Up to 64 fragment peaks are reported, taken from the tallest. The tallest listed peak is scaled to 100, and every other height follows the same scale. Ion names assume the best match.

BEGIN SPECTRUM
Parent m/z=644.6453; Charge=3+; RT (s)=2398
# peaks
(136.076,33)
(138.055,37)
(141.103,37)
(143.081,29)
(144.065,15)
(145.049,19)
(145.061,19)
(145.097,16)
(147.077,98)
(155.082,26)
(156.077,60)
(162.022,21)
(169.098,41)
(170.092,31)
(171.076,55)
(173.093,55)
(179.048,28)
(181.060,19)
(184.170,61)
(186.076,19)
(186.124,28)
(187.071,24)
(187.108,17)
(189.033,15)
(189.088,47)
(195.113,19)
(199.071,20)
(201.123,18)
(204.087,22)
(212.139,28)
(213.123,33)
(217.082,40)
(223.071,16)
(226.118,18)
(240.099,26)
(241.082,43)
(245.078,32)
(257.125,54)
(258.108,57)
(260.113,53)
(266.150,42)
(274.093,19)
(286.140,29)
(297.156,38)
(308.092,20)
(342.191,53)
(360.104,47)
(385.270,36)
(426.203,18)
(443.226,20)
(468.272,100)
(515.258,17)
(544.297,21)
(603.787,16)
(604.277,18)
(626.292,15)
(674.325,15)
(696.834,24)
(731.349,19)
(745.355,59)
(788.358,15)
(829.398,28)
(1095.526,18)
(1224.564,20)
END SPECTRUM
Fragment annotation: 147.077: y1+ +Q | 443.226: y4+ +PAQ | 245.078: b2+ +DE | 360.104: b3+ +D | 1095.526: b9+ | 1224.564: b10+ +E | 745.355: b13++ +PPA | 829.398: b15++ +PA | 257.125: y2-H2O+ | 258.108: y2-NH3+ | 426.203: y4-NH3+ | 603.787: b10-H2O++ | 604.277: b10-NH3++ | 217.082: a2+ | 266.150: internal PPA | 297.156: internal PAQ
Proposed peptide: DEDLSHRNKEPPAPAQQ (highly likely, 90%)
Formula: C80H126N26O30
Bonds covered: 7 of 16
Neutral mass: 1930.914 Da

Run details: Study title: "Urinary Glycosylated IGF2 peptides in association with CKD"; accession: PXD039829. The sample was sourced from Homo sapiens. Sample details: material: urine; method: CE-MS/MS, Orbitrap Velos, positive mode, HCD. Digestion enzyme: none used.